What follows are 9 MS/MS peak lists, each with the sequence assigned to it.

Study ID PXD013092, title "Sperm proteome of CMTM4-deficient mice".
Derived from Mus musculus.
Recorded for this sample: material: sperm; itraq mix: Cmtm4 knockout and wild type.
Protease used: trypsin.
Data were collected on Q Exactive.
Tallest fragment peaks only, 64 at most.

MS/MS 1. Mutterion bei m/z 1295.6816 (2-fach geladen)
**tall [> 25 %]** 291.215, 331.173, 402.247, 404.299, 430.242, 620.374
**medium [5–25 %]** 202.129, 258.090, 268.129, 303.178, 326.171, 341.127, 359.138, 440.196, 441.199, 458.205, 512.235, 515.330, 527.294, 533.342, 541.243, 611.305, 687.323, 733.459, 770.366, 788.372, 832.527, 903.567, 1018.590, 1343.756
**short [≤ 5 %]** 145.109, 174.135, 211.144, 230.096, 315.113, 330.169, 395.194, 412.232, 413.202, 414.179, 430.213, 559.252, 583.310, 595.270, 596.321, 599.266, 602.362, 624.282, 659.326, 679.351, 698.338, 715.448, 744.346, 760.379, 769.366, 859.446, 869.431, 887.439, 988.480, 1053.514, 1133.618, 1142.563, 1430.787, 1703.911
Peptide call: [iTRAQ4plex]-GEVPC[Carbamidomethyl]TVTTASPLDDAVLSELK[iTRAQ4plex], secure
Mods: an iTRAQ 4-plex tag on the N-terminus, carbamidomethylation on C5 and an iTRAQ 4-plex tag on K22; Matched intensity: 90%; Backbone bonds with an ion: 19 of 21; Neutral mass: 2589.349 Da
Identified fragments:
m/z 145.109: intact tag
m/z 174.135: a1
m/z 202.129: b1
m/z 211.144: internal PL
m/z 230.096: internal PC[Carbamidomethyl]-CO
m/z 258.090: internal PC[Carbamidomethyl]
m/z 291.215: y1
m/z 303.178: a2
m/z 326.171: internal EVP
m/z 330.169: internal LSE
m/z 331.173: b2
m/z 341.127: internal PC[Carbamidomethyl]T-H2O
m/z 359.138: internal PC[Carbamidomethyl]T
m/z 402.247: a3
m/z 404.299: y2
m/z 412.232: b3-H2O
m/z 413.202: internal SPLD
m/z 430.242: b3
m/z 441.199: internal PLDD
m/z 458.205: internal VPC[Carbamidomethyl]T
m/z 512.235: internal PLDDA
m/z 515.330: y3-H2O
m/z 527.294: b4
m/z 533.342: y3
m/z 559.252: internal PC[Carbamidomethyl]TVT
m/z 602.362: y4-H2O
m/z 611.305: internal PLDDAV
m/z 620.374: y4
m/z 659.326: a5
m/z 687.323: b5
m/z 715.448: y5-H2O
m/z 733.459: y5
m/z 760.379: a6
m/z 770.366: b6-H2O
m/z 788.372: b6
m/z 832.527: y6
m/z 859.446: a7
m/z 869.431: b7-H2O
m/z 887.439: b7
m/z 903.567: y7
m/z 988.480: b8
m/z 1018.590: y8
m/z 1133.618: y9
m/z 1142.563: b10-H2O
m/z 1343.756: y11
m/z 1430.787: y12
m/z 1703.911: y15

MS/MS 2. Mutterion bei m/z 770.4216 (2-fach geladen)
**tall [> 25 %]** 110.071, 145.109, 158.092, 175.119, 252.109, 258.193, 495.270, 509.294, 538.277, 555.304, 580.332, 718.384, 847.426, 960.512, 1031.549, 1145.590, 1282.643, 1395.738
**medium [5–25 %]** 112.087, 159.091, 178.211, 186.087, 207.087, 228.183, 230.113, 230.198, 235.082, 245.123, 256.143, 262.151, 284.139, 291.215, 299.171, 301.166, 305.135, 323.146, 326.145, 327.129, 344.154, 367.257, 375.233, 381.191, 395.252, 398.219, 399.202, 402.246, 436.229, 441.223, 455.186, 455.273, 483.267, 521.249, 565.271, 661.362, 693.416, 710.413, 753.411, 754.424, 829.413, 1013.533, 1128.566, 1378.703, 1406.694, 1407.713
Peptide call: [iTRAQ4plex]-LHNAIEGGTQLSR, secure
Mods: an iTRAQ 4-plex tag on the N-terminus; Matched intensity: 63%; Backbone bonds with an ion: 10 of 12; Neutral mass: 1538.829 Da
Identified fragments:
m/z 110.071: Imm-H
m/z 112.087: Imm-R-NH3
m/z 145.109: intact tag
m/z 158.092: y1-NH3
m/z 175.119: y1
m/z 186.087: internal NA
m/z 230.113: internal TQ
m/z 230.198: a1
m/z 245.123: y2-NH3
m/z 252.109: internal HN
m/z 258.193: b1
m/z 262.151: y2
m/z 299.171: internal NAI
m/z 323.146: internal HNA
m/z 344.154: internal GGTQ
m/z 367.257: a2
m/z 375.233: y3
m/z 395.252: b2
m/z 436.229: internal HNAI
m/z 509.294: b3
m/z 580.332: b4
m/z 661.362: y6
m/z 693.416: b5
m/z 718.384: y7
m/z 829.413: y8-H2O
m/z 847.426: y8
m/z 960.512: y9
m/z 1013.533: y10-H2O
m/z 1031.549: y10
m/z 1128.566: y11-NH3
m/z 1145.590: y11
m/z 1282.643: y12

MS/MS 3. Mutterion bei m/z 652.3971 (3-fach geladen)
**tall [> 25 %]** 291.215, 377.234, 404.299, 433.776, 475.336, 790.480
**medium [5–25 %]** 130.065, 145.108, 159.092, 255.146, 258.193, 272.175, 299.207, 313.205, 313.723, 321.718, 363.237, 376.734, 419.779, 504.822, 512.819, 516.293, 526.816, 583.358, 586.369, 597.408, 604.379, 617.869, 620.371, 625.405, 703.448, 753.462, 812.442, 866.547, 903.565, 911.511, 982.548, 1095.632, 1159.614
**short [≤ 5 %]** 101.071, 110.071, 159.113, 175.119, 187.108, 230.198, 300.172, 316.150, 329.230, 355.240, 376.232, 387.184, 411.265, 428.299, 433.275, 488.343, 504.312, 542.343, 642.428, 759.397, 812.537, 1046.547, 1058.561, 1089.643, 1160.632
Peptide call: [iTRAQ4plex]-K[iTRAQ4plex]AHQLWLSVEALK[iTRAQ4plex], secure
Mods: an iTRAQ 4-plex tag on the N-terminus, an iTRAQ 4-plex tag on K1 and an iTRAQ 4-plex tag on K13; Matched intensity: 64%; Backbone bonds with an ion: 11 of 12; Neutral mass: 1954.169 Da
Identified fragments:
m/z 101.071: Imm-Q
m/z 110.071: Imm-H
m/z 145.108: intact tag
m/z 159.092: Imm-W
m/z 159.113: internal SV-CO
m/z 187.108: internal SV
m/z 272.175: internal LW-CO
m/z 291.215: y1
m/z 300.172: internal LW
m/z 313.205: b3²⁺
m/z 316.150: internal SVE
m/z 377.234: b4²⁺
m/z 404.299: y2
m/z 433.776: b5²⁺
m/z 475.336: y3
m/z 488.343: b2
m/z 526.816: b6²⁺
m/z 583.358: b7²⁺
m/z 586.369: y4-H2O
m/z 597.408: a3
m/z 604.379: y4
m/z 617.869: b8-H2O²⁺
m/z 625.405: b3
m/z 703.448: y5
m/z 753.462: b4
m/z 790.480: y6
m/z 866.547: b5
m/z 903.565: y7
m/z 1089.643: y8

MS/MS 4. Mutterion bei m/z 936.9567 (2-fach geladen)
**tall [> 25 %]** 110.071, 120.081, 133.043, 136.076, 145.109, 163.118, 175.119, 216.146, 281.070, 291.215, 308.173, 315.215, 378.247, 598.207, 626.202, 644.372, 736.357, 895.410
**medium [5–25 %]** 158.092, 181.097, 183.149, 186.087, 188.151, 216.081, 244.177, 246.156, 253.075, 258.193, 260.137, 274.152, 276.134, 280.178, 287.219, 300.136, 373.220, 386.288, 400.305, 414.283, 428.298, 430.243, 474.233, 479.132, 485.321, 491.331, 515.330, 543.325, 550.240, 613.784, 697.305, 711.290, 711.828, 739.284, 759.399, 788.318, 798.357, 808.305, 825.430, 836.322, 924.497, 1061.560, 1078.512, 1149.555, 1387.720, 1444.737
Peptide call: [iTRAQ4plex]-YITSDFQDDELNIR, probable
Mods: an iTRAQ 4-plex tag on the N-terminus; Matched intensity: 25%; Backbone bonds with an ion: 6 of 13; Neutral mass: 1871.899 Da
Identified fragments:
m/z 120.081: Imm-F
m/z 136.076: Imm-Y
m/z 145.109: intact tag
m/z 158.092: y1-NH3
m/z 175.119: y1
m/z 280.178: a1
m/z 308.173: b1
m/z 515.330: y4
m/z 644.372: y5
m/z 759.399: y6
m/z 1149.555: y9

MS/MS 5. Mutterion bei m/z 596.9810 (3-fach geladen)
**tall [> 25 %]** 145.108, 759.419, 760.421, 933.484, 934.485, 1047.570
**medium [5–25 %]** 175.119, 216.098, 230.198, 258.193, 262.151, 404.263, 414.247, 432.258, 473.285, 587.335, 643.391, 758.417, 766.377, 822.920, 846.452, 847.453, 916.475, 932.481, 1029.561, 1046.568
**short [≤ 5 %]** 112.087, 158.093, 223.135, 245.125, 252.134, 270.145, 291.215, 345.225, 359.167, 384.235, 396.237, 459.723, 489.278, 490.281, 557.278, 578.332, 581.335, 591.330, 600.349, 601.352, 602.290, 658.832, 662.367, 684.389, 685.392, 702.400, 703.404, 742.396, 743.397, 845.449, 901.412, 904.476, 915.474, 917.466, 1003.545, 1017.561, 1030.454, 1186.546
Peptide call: [iTRAQ4plex]-LSQIGVENTEENRR, secure
Mods: an iTRAQ 4-plex tag on the N-terminus; Matched intensity: 22%; Backbone bonds with an ion: 8 of 13; Neutral mass: 1787.921 Da
Identified fragments:
m/z 112.087: Imm-R-NH3
m/z 145.108: intact tag
m/z 158.093: y1-NH3
m/z 175.119: y1
m/z 223.135: y3²⁺
m/z 230.198: a1
m/z 258.193: b1
m/z 345.225: b2
m/z 459.723: y7²⁺
m/z 473.285: b3
m/z 557.278: y4-NH3
m/z 602.290: y10²⁺
m/z 643.391: b5
m/z 658.832: y11²⁺
m/z 766.377: y13²⁺
m/z 901.412: y7-NH3
m/z 1030.454: y8-NH3
m/z 1186.546: y10-NH3

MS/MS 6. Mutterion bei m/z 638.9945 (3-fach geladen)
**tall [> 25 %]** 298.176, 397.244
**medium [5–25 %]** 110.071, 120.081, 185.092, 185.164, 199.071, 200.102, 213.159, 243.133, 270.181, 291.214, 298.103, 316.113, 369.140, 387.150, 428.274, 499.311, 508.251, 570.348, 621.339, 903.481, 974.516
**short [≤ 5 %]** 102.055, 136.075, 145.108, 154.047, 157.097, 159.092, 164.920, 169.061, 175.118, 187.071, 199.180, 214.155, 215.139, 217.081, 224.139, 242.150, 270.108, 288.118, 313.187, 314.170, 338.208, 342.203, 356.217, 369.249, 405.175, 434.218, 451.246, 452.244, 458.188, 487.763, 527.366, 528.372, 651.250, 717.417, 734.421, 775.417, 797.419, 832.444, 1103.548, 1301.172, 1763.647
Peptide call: [Acetyl]-GSEAAQLLEAADFAAHK[iTRAQ4plex], secure
Mods: acetylation on the N-terminus and an iTRAQ 4-plex tag on K17; Matched intensity: 35%; Backbone bonds with an ion: 12 of 16; Neutral mass: 1913.962 Da
Identified fragments:
m/z 102.055: Imm-E
m/z 110.071: Imm-H
m/z 120.081: Imm-F
m/z 145.108: intact tag
m/z 169.061: b2-H2O
m/z 187.071: b2
m/z 288.118: a3
m/z 291.214: y1
m/z 298.103: b3-H2O
m/z 313.187: internal AQL
m/z 314.170: internal LEA
m/z 316.113: b3
m/z 338.208: internal LLE-H2O
m/z 356.217: internal LLE
m/z 369.140: b4-H2O
m/z 387.150: b4
m/z 405.175: internal AADF
m/z 428.274: y2
m/z 452.244: y7²⁺
m/z 458.188: b5
m/z 487.763: y8²⁺
m/z 499.311: y3
m/z 570.348: y4
m/z 717.417: y5
m/z 832.444: y6
m/z 903.481: y7
m/z 974.516: y8

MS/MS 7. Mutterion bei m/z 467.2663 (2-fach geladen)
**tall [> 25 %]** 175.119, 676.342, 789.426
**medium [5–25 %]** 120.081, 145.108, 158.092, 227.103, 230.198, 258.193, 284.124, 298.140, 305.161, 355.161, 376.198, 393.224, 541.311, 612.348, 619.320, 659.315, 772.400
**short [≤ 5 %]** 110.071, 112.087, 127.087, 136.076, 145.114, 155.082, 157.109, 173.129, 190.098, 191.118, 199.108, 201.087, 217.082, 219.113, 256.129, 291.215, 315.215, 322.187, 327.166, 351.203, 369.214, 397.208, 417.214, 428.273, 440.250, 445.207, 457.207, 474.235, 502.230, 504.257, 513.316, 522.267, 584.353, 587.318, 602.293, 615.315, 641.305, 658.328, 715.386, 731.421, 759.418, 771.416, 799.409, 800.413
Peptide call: [iTRAQ4plex]-LGPEAFR, secure
Mods: an iTRAQ 4-plex tag on the N-terminus; Matched intensity: 69%; Backbone bonds with an ion: 6 of 6; Neutral mass: 932.518 Da
Identified fragments:
m/z 112.087: Imm-R-NH3
m/z 120.081: Imm-F
m/z 127.087: internal GP-CO
m/z 145.108: intact tag
m/z 155.082: internal GP
m/z 157.109: y1-H2O
m/z 158.092: y1-NH3
m/z 175.119: y1
m/z 191.118: internal AF-CO
m/z 199.108: internal PE-CO
m/z 201.087: internal EA
m/z 219.113: internal AF
m/z 227.103: internal PE
m/z 230.198: a1
m/z 258.193: b1
m/z 284.124: internal GPE
m/z 298.140: internal PEA
m/z 305.161: y2-NH3
m/z 315.215: b2
m/z 322.187: y2
m/z 355.161: internal GPEA
m/z 376.198: y3-NH3
m/z 393.224: y3
m/z 445.207: internal PEAF
m/z 504.257: y4-H2O
m/z 513.316: a4
m/z 522.267: y4
m/z 541.311: b4
m/z 584.353: a5
m/z 602.293: y5-NH3
m/z 612.348: b5
m/z 619.320: y5
m/z 658.328: y6-H2O
m/z 659.315: y6-NH3
m/z 676.342: y6
m/z 731.421: a6
m/z 759.418: b6

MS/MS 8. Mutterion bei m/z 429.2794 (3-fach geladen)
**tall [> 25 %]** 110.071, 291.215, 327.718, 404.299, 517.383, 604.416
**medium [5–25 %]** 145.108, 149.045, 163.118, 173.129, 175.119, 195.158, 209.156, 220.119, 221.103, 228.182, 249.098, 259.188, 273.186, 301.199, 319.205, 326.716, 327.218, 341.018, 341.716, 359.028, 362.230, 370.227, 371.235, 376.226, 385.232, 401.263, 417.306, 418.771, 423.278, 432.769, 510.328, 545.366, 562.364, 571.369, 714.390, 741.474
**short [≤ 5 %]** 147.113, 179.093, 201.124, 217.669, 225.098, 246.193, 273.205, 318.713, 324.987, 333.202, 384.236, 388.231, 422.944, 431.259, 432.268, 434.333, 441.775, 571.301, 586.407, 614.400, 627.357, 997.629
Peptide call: [iTRAQ4plex]-K[iTRAQ4plex]QHSLLK[iTRAQ4plex], secure
Mods: an iTRAQ 4-plex tag on the N-terminus, an iTRAQ 4-plex tag on K1 and an iTRAQ 4-plex tag on K7; Matched intensity: 53%; Backbone bonds with an ion: 6 of 6; Neutral mass: 1284.816 Da
Identified fragments:
m/z 110.071: Imm-H
m/z 145.108: intact tag
m/z 173.129: internal SL-CO
m/z 201.124: internal SL
m/z 209.156: b1²⁺
m/z 225.098: internal HS
m/z 273.186: b2²⁺
m/z 273.205: y1-H2O
m/z 291.215: y1
m/z 333.202: b3-NH3²⁺
m/z 341.716: b3²⁺
m/z 376.226: b4-H2O²⁺
m/z 385.232: b4²⁺
m/z 404.299: y2
m/z 417.306: b1
m/z 423.278: precursor-H2O³⁺
m/z 432.769: b5-H2O²⁺
m/z 441.775: b5²⁺
m/z 517.383: y3
m/z 545.366: b2
m/z 586.407: y4-H2O
m/z 604.416: y4
m/z 741.474: y5

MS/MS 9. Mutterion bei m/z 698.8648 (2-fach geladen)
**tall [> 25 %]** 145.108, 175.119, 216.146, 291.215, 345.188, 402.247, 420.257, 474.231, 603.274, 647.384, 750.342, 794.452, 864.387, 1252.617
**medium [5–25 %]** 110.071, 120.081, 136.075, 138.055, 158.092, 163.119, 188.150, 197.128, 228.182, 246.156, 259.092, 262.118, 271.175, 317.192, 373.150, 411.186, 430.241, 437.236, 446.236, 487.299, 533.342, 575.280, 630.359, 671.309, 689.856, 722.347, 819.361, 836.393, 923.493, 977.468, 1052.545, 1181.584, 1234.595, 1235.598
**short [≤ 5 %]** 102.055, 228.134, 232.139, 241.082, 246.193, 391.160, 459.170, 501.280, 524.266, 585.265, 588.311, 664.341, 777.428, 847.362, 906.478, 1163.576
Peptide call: [iTRAQ4plex]-AEEEFNIEK[iTRAQ4plex], secure
Mods: an iTRAQ 4-plex tag on the N-terminus and an iTRAQ 4-plex tag on K9; Matched intensity: 76%; Backbone bonds with an ion: 8 of 8; Neutral mass: 1395.715 Da
Identified fragments:
m/z 102.055: Imm-E
m/z 120.081: Imm-F
m/z 145.108: intact tag
m/z 188.150: a1
m/z 216.146: b1
m/z 228.134: internal NI
m/z 241.082: internal EE-H2O
m/z 259.092: internal EE
m/z 262.118: internal FN
m/z 291.215: y1
m/z 317.192: a2
m/z 345.188: b2
m/z 373.150: internal EFN-H2O
m/z 391.160: internal EFN
m/z 402.247: y2-H2O
m/z 420.257: y2
m/z 446.236: a3
m/z 474.231: b3
m/z 533.342: y3
m/z 575.280: a4
m/z 585.265: b4-H2O
m/z 603.274: b4
m/z 630.359: y4-NH3
m/z 647.384: y4
m/z 689.856: precursor-H2O²⁺
m/z 722.347: a5
m/z 750.342: b5
m/z 777.428: y5-NH3
m/z 794.452: y5
m/z 836.393: a6
m/z 847.362: b6-NH3
m/z 864.387: b6
m/z 923.493: y6
m/z 977.468: b7
m/z 1052.545: y7
m/z 1163.576: y8-H2O
m/z 1181.584: y8